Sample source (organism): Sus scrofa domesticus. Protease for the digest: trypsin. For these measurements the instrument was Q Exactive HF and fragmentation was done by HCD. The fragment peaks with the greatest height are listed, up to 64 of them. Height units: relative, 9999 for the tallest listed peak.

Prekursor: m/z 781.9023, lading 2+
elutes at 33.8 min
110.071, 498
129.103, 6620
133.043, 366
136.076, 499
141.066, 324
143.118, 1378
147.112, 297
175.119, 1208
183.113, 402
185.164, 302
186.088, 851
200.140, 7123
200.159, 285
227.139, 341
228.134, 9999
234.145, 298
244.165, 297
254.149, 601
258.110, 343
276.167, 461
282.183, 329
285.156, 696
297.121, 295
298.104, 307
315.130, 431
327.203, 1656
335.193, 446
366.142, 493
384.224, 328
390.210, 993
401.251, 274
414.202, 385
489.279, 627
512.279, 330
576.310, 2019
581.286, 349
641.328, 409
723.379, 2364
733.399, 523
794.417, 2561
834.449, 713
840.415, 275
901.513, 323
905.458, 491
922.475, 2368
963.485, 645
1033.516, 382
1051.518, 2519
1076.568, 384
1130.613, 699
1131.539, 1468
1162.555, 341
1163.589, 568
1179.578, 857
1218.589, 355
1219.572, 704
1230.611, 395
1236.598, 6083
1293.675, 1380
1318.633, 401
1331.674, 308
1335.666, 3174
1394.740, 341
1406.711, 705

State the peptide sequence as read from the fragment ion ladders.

The precursor ion at m/z 781.9023 carries charge 2+, so its neutral mass is 1561.790 Da.

The y series goes from the C-terminus, and its starting value is water plus a proton (19.018):
y1 175.119: +156.101 = R
y2 276.167: +101.048 = T
y3 390.210: +114.043 = N
y4 489.279: +99.069 = V
y5 576.310: +87.031 = S
y6 723.379: +147.069 = F
y7 794.417: +71.038 = A
y8 922.475: +128.058 = Q
y9 1051.518: +129.043 = E
y10 1179.578: +128.060 = Q
y11 1236.598: +57.020 = G
y12 1335.666: +99.068 = V
y13 1406.711: +71.045 = A
Step from the final y ion to the whole peptide (MH+): 156.09 = V with the terminal +57.02

The b series is read from the N-terminus and starts from a proton (1.007):
b2 228.134: +227.127 = maybe A + R, or L/I + N, or Q + V; order not shown
b3 327.203: +99.069 = V
b4 384.224: +57.021 = G
b5 512.279: +128.055 = Q
b6 641.328: +129.049 = E
b8 840.415: +199.087 = maybe A + Q; order not shown

For the matched peptide, (cam)-VAVGQEQAFSVNTR, the calculated mass is 1561.785 Da.

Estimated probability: 0.85
Fragment ions:
y1	175.119
y2	276.167
y3	390.210
y4	489.279
y5	576.310
y6	723.379
y7	794.417
y8	922.475
y9	1051.518
y10	1179.578
y11	1236.598
y12	1335.666
y13	1406.711
b2	228.134
b3	327.203
b4	384.224
b5	512.279
b6	641.328
b8	840.415
y9-H2O	1033.516
y10-NH3	1162.555
y10-H2O++	581.286
y11-H2O	1218.589
y11-NH3	1219.572
y12-NH3	1318.633
a1	129.103
a2	200.140
internal GQ	186.088
internal QE	258.110
internal VGQ	285.156
internal GQE-H2O	297.121
internal GQE	315.130
internal VGQE	414.202